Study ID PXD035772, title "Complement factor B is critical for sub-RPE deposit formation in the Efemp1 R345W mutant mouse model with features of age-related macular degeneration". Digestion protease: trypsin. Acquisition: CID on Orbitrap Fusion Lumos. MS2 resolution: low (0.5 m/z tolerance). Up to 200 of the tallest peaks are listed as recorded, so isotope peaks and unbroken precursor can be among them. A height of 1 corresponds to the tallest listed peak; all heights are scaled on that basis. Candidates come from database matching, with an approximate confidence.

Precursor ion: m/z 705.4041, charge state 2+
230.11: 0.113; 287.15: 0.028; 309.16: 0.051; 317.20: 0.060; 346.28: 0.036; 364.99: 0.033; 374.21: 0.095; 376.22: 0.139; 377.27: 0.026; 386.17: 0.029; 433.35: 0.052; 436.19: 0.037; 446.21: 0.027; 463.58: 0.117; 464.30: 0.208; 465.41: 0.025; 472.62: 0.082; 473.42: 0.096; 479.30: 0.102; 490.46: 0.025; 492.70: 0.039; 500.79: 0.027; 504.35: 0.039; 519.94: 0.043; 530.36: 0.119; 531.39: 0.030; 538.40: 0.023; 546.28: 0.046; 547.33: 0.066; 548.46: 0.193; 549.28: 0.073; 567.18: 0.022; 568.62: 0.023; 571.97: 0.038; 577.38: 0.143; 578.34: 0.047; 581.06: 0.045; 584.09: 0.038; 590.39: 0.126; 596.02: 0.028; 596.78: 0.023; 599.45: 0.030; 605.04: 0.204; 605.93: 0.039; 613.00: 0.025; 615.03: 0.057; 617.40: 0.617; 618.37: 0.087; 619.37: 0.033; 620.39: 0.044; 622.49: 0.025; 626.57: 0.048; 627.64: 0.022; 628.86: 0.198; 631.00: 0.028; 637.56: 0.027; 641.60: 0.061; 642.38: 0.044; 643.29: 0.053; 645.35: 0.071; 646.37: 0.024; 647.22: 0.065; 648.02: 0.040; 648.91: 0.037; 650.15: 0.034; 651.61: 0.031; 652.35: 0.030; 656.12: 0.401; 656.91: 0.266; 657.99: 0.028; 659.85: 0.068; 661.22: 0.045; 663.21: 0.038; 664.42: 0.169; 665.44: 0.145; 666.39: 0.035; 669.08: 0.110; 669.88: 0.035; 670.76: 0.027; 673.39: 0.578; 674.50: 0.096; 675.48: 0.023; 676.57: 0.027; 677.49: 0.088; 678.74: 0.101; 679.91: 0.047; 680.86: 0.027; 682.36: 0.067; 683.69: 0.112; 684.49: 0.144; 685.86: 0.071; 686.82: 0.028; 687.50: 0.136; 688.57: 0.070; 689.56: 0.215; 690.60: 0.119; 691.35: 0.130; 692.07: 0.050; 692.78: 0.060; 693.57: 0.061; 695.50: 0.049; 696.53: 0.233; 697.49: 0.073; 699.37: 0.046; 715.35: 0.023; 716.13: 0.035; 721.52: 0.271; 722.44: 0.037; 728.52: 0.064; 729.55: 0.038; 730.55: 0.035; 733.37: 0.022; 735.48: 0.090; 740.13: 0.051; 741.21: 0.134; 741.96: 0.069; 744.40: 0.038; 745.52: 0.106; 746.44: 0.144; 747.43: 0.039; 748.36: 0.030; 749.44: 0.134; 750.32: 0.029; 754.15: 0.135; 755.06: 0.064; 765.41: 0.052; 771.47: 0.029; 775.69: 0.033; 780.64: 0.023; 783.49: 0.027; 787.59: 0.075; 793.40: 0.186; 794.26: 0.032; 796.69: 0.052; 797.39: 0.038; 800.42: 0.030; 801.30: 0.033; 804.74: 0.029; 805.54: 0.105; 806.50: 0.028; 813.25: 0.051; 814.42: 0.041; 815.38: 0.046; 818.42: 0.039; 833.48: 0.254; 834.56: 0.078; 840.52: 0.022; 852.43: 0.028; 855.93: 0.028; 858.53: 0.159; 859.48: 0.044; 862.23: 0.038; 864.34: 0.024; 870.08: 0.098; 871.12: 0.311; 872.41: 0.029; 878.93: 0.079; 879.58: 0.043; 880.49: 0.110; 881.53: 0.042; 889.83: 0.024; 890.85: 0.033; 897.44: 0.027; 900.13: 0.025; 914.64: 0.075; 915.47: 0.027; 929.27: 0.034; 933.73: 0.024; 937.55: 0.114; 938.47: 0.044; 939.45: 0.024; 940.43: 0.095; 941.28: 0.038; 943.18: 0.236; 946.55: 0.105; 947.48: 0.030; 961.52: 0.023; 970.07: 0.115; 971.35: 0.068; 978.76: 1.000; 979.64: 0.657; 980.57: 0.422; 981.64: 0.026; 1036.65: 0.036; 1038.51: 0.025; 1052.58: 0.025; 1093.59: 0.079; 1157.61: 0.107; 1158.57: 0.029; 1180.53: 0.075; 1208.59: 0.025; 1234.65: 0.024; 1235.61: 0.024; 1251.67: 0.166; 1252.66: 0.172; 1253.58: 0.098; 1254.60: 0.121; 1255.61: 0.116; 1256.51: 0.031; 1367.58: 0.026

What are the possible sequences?
* (+229.16)-SFLSESGPK(+229.16), probability 99%

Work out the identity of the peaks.
b1 at 317.20; y1 at 376.22; y1 M+1 at 377.27; b2 at 464.30; b2 M+1 at 465.41; y2 at 473.42; y3 at 530.36; y3 M+1 at 531.39; b3 at 577.38; b3 M+1 at 578.34; y4 at 617.40; y4 M+1 at 618.37; b4 at 664.42; precursor-18^2 at 696.53; y5 at 746.44; y5 M+1 at 747.43; b5 at 793.40; b5 M+1 at 794.26; y6 at 833.48; y6 M+1 at 834.56; b6 at 880.49; b6 M+1 at 881.53; b7 at 937.55; b7 M+1 at 938.47; y7 at 946.55; y7 M+1 at 947.48; y8 at 1093.59

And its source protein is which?
Sentrin-specific protease 7 (Senp7, Q8BUH8), residues 214 to 222.

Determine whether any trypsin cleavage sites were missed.
None.

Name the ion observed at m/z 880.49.
The peak at m/z 880.49 belongs to b6, i.e. the first 6 residues (SFLSES), charge 1+.